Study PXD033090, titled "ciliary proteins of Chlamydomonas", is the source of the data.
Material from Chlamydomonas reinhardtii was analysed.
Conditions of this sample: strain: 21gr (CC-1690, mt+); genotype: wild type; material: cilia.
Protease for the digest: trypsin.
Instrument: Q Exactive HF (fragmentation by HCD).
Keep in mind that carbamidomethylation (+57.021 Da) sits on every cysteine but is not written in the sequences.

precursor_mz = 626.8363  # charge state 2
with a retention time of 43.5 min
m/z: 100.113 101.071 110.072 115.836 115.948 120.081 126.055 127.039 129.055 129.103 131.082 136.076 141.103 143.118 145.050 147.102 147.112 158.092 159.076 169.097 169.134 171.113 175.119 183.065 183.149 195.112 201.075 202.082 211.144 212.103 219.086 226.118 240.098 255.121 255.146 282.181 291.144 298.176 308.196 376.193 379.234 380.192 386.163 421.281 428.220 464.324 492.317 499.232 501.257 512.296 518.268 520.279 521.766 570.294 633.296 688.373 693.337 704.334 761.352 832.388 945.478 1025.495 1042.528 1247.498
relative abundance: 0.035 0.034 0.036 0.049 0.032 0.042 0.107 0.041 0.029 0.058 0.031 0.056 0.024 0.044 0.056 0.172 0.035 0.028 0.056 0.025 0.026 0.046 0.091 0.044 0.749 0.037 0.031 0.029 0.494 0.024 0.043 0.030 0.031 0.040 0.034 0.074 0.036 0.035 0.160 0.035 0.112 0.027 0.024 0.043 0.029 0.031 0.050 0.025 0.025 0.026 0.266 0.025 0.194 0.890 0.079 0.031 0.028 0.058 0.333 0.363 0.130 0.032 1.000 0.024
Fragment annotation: y1-NH3 = 158.092; y1 = 175.119; a2 = 183.149; int PP = 195.112; int GGS = 202.082; b2 = 211.144; int PLA = 282.181; b3 = 308.196; y4 = 376.193; int PPLA = 379.234; b4 = 421.281; a5 = 464.324; b5 = 492.317; y6 = 518.268; y12^2+ = 521.766; y13^2+ = 570.294; y7 = 633.296; y8 = 704.334; y9 = 761.352; y10 = 832.388; y11 = 945.478; y12-NH3 = 1025.495; y12 = 1042.528
Hits:
1. LPPLAGADAAGGSR (confidence 0.99)
Modified residues: none | Formula: C53H89N17O18 | Calculated monoisotopic mass: 1251.6571 Da | Precursor mass error: +0.7 ppm | Matched intensity: 76% | Bonds covered: 10 of 13 | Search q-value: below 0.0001